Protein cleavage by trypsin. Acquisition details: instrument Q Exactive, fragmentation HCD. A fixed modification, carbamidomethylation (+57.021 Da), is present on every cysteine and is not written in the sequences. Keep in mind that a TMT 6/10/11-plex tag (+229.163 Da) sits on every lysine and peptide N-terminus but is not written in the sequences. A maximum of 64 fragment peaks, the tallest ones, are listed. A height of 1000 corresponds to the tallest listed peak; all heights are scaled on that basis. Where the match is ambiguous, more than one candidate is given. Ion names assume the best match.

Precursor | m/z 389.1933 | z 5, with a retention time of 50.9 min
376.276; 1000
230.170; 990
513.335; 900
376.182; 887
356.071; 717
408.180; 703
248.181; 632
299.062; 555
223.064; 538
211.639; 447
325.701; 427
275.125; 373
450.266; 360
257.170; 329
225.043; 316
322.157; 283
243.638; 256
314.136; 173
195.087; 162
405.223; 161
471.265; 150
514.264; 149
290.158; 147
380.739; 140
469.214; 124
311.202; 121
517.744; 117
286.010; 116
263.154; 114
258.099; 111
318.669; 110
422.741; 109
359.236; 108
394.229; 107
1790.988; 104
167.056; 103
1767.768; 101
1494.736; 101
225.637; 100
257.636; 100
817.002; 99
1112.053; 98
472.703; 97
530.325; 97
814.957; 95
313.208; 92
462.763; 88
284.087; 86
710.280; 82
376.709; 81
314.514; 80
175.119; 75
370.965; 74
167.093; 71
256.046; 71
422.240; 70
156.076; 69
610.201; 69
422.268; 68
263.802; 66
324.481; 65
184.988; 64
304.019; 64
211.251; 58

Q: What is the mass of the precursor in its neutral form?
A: 1940.930 Da [(m/z − 1.00728) × 5].

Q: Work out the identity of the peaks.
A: 230.170 -> tag ion | 257.170 -> y2++ | 257.636 -> b2++ | 263.154 -> y4+++ | 314.514 -> y6+++ | 322.157 -> b3++ | 325.701 -> y3++ | 376.276 -> y1 | 394.229 -> y4++ | 408.180 -> b5++ | 422.741 -> y5++ | 450.266 -> b2-CH4SO | 471.265 -> y6++ | 472.703 -> b6++ | 513.335 -> y2 | 514.264 -> b2

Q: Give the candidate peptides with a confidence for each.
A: M[Oxidation]HEGDEGPGHHHK
How sure: firm

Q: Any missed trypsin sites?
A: The peptide contains none.